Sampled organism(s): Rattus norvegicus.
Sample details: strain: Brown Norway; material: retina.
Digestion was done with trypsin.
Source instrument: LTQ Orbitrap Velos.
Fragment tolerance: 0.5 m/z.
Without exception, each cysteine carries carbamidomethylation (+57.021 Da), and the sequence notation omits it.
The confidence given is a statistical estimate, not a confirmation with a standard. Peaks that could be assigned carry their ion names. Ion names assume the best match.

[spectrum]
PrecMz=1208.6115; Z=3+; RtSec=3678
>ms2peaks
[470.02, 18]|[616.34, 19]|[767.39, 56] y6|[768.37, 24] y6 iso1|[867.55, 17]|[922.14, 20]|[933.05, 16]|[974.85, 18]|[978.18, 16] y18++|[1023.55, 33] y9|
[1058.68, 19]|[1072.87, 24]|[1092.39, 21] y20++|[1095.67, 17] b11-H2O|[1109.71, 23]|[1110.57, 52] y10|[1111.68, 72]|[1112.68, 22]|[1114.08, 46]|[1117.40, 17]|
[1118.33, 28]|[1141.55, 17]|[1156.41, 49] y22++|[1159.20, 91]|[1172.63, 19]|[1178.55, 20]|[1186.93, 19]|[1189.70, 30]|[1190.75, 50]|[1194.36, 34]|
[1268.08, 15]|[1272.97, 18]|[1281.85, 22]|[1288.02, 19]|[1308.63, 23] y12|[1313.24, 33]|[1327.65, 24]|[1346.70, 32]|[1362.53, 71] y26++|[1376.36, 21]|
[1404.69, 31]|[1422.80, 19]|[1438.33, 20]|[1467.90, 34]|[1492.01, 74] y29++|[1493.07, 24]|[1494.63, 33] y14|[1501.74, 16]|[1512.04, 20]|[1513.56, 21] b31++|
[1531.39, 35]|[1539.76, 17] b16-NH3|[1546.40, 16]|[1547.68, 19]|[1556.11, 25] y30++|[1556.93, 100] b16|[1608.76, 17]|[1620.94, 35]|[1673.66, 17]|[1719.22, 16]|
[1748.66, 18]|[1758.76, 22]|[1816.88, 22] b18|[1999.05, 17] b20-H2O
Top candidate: EAALKESGDVLLSGADIFAELGEVVSGAKPAYCEK [fairly confident, 90%]
Modified residues: only the fixed ones | Formula: C159H255N39O55S | Calculated monoisotopic mass: 3622.8076 Da | Precursor error: +1.4 ppm | Intensity explained: 36% | Backbone bonds with an ion: 14 of 34 | Protein match: Ketimine reductase mu-crystallin (Crym, Q9QYU4) | Residues: 251-285 | Precursor neutral mass: 3622.813 Da | Residues whose order the peaks leave open: E1-K5, S7-D9, V10-S13, G14-A15, A19-L21, G22-E23, G27-K29, P30-A31, Y32-K35